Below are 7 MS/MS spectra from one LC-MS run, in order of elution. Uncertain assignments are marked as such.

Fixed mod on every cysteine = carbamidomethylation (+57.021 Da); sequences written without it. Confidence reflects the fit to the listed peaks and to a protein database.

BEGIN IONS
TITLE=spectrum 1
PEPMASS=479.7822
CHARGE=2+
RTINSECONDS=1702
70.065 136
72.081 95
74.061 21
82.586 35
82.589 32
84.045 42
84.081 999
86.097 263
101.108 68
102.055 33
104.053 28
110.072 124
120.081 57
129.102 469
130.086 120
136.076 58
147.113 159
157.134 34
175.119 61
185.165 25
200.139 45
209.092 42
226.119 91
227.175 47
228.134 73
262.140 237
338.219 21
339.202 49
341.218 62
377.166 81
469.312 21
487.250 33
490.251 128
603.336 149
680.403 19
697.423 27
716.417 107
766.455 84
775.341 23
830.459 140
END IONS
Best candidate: KNILLDDK - 0.99
Backbone bonds with an ion: 7 of 7 | From protein: Succinate--CoA ligase [ADP/GDP-forming] subunit alpha, mitochondrial (G4VI16) | Organism: Schistosoma mansoni | Measured neutral mass: 957.550 Da | Order not shown by the fragments: none
Peaks accounted for: immonium K-NH3 = 84.081; immonium L/I = 86.097; a1 = 101.108; y1-H2O = 129.102; y1-NH3 = 130.086; y1 = 147.113; b2-NH3 = 226.119; y2 = 262.140; b3-H2O = 338.219; b3-NH3 = 339.202; int. NIL = 341.218; y3 = 377.166; b4 = 469.312; y4 = 490.251; y5 = 603.336; b6-NH3 = 680.403; b6 = 697.423; y6 = 716.417; y7 = 830.459

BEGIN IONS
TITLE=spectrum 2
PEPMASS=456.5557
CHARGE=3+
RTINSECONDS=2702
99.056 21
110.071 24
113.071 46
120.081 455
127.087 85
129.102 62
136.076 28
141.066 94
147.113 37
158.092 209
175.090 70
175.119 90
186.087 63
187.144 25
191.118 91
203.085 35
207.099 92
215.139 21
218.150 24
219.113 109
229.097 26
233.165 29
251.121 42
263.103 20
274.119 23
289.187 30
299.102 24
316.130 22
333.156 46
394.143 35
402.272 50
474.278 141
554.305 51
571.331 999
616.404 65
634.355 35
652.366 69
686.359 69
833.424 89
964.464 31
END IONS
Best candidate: NAFAMFDPGNKR - 0.99
Backbone bonds with an ion: 8 of 11 | From protein: Myosin regulatory light chain, putative (G4LUD9) | Organism: Schistosoma mansoni | Measured neutral mass: 1366.645 Da | Order not shown by the fragments: N1-A2, G9-K11
Peaks accounted for: immonium F = 120.081; a2 = 158.092; int. AM-CO = 175.090; y1 = 175.119; b2 = 186.087; int. AF-CO = 191.118; int. AM = 203.085; int. AF = 219.113; int. FD = 263.103; b3-NH3 = 316.130; b3 = 333.156; int. MFD = 394.143; y4 = 474.278; y5-NH3 = 554.305; y5 = 571.331; y6 = 686.359; y7 = 833.424; y8 = 964.464
Likely also present: KPLPDTVTILAAK/3 at m/z 456.28, with y1 = 147.113; y2 = 218.150; y3 = 289.187; y4 = 402.272; y6 = 616.404; b6 = 652.366

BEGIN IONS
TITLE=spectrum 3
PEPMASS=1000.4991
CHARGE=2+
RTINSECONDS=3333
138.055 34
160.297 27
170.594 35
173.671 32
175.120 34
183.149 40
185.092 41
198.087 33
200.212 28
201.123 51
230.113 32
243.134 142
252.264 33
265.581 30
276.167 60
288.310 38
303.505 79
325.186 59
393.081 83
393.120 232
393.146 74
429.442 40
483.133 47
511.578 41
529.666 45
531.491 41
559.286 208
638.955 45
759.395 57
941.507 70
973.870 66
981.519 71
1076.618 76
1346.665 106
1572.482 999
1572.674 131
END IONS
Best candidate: IEMSPPPGSVM(ox)VSLPGETR - 0.65 / IEM(ox)SPPPGSVMVSLPGETR - 0.25
Too few site-determining ions to place the modification firmly.
Measured neutral mass: 1998.984 Da
Peaks accounted for for the first candidate: y1 = 175.120; b2 = 243.134; y2 = 276.167; y5 = 559.286; y7 = 759.395; y9-CH4SO = 941.507

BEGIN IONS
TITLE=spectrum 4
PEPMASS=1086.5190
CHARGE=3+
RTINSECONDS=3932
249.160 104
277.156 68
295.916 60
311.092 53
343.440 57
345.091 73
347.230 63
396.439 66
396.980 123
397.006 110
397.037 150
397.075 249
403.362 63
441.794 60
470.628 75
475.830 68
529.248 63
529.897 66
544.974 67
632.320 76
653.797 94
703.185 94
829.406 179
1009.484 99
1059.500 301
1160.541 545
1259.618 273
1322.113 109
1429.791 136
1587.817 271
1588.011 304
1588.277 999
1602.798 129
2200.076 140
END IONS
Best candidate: LYDSPAELQHGSNASDLSIVTTEGDYFSLK - 0.60
Measured neutral mass: 3256.535 Da
Peaks accounted for: a2 = 249.160; b2 = 277.156; y3 = 347.230; y7 = 829.406; y9 = 1059.500; y10 = 1160.541; y11 = 1259.618

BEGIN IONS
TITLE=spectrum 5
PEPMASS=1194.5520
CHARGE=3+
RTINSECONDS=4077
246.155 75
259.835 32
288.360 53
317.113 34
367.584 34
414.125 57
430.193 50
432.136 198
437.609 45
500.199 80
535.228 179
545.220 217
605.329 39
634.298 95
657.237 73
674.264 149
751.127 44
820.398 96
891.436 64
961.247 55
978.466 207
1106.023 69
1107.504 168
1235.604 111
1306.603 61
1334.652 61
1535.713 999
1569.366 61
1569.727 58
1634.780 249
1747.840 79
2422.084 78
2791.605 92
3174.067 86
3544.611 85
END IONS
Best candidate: DSDNIEIAIDGLDNEGYLVGNEKESASVVCEAR - 0.90
Backbone bonds with an ion: 14 of 32 | Measured neutral mass: 3580.634 Da | Order not shown by the fragments: D1-N4, I7-D13, N14-L18, G20-E22, S27-V28, C30-E31, A32-R33
Peaks accounted for: y2 = 246.155; b4-H2O = 414.125; int. SDNI = 430.193; b4 = 432.136; y4 = 535.228; b5 = 545.220; y5 = 634.298; b6-NH3 = 657.237; b6 = 674.264; y7 = 820.398; y8 = 891.436; y9 = 978.466; y20++ = 1106.023; y10 = 1107.504; y11 = 1235.604; y14 = 1535.713; y15 = 1634.780

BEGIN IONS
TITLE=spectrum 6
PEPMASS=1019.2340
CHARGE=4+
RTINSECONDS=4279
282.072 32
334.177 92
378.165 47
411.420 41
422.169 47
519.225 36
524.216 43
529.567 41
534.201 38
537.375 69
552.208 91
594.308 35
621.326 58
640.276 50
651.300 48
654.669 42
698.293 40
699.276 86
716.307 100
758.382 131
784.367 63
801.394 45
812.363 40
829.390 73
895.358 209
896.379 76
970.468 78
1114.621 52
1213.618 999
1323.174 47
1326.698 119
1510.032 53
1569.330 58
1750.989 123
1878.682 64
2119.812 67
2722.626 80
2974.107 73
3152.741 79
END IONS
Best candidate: IYGAEEEDMTQFPM(ox)FQFEDPKVVIPASSLHVDYPK - 0.30 / IYGAEEEDM(ox)TQFPMFQFEDPKVVIPASSLHVDYPK - 0.30
Too few site-determining ions to place the modification firmly.
Measured neutral mass: 4072.907 Da
Peaks accounted for for the first candidate: b3 = 334.177; int. VDY = 378.165; int. PKVVI = 537.375; y5 = 621.326; y6 = 758.382; y11 = 1213.618; y12 = 1326.698

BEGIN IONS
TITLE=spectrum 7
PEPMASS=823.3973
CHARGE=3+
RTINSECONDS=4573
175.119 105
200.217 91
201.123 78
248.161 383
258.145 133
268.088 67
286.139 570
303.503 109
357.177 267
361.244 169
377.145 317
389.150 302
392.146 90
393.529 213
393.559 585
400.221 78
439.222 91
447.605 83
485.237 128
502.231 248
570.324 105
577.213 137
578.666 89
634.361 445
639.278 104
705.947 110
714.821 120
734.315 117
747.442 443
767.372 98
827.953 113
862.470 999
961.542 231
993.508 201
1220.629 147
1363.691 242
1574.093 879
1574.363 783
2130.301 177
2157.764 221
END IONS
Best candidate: DGIAAGIFNDMGSGSNVDICIITK - 0.90
Backbone bonds with an ion: 10 of 23 | From protein: Proteasome subunit beta (G4VSW3) | Organism: Schistosoma mansoni | Measured neutral mass: 2467.170 Da | Order not shown by the fragments: D1-I3, A5-G6, I7-M11, G12-N16, C20-I21, T23-K24
Peaks accounted for: y2 = 248.161; a3 = 258.145; b3 = 286.139; b4 = 357.177; y3 = 361.244; int. FND = 377.145; int. DIC = 389.150; b6 = 485.237; int. DICI = 502.231; y5 = 634.361; y6 = 747.442; y7 = 862.470; y8 = 961.542; y13 = 1363.691

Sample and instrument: Sample organism: Schistosoma mansoni. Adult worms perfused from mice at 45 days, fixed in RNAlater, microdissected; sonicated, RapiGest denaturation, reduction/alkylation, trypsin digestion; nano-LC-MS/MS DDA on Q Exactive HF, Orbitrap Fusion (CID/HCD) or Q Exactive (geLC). Conditions of this sample: material: esophageal fragment; time: adult, 45 days after mouse infection. Protein cleavage by trypsin.